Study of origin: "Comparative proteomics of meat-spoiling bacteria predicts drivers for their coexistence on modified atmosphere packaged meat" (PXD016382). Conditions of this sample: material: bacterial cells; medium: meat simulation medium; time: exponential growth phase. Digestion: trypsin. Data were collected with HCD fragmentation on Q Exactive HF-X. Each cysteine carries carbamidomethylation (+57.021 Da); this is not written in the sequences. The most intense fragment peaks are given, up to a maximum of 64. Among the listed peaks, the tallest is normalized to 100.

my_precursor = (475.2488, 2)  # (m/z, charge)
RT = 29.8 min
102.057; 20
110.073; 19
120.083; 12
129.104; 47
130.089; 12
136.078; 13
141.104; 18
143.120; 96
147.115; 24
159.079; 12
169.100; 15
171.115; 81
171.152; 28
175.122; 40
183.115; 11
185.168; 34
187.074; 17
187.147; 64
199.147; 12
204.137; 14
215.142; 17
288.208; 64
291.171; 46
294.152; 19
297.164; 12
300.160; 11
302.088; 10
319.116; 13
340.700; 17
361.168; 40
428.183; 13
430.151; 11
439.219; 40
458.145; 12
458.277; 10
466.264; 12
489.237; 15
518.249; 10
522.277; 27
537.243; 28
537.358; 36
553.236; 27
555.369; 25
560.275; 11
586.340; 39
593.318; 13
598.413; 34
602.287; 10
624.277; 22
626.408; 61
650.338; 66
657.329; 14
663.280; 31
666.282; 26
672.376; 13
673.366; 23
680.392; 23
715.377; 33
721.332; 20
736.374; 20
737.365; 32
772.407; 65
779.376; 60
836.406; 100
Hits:
* IGEGASM[Oxidation]LR (99%)
Calculated monoisotopic mass: 948.4699 Da; Explained intensity: 39%; Bonds covered: 7 of 8; From protein: Pyridoxal 5'-phosphate synthase subunit PdxS (pdxS, A0AAW8R5G0); Protein positions: 140-148; Protein's organism: Carnobacterium divergens; Neutral mass: 948.483 Da
Fragment ions:
- 102.057: E immonium
- 143.120: a2
- 171.115: b2
- 175.122: y1
- 288.208: y2
- 297.164: y5^2+
- 300.160: b3
- 458.277: y4-CH4SO
- 522.277: y4
- 586.340: y6-CH4SO
- 593.318: y5
- 650.338: y6
- 772.407: y8-CH4SO
- 779.376: y7
- 836.406: y8